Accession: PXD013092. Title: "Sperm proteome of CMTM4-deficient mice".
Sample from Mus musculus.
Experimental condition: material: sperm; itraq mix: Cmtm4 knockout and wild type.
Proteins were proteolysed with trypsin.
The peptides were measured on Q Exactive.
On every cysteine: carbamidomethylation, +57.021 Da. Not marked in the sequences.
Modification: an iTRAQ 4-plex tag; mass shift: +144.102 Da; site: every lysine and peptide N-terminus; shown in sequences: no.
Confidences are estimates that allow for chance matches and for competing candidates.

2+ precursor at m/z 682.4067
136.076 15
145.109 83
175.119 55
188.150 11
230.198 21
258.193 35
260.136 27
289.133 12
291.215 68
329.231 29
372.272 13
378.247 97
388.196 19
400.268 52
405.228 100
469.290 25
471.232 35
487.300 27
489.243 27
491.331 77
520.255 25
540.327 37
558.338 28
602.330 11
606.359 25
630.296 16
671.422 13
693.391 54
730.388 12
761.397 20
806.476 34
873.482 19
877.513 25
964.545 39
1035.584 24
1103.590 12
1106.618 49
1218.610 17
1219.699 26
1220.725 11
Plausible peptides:
1. IAASALSDISK | very high
PTMs: only the fixed ones | Theoretical neutral mass: 1362.7962 Da | Intensity explained: 66% | From protein: Sperm-associated antigen 6 (Spag6, Q9JLI7) | Protein's organism: Mus musculus | Order taken from the database: none
Annotation:
ion	m/z
y1	291.215
y2	378.247
y3	491.331
y4	606.359
y5	693.391
y6	806.476
y7	877.513
y8	964.545
y9	1035.584
y10	1106.618
b1	258.193
b2	329.231
b3	400.268
b4	487.300
b5	558.338
b6	671.422
b8	873.482
b4-18	469.290
b5-18	540.327
a1	230.198
a3	372.272
intact tag	145.109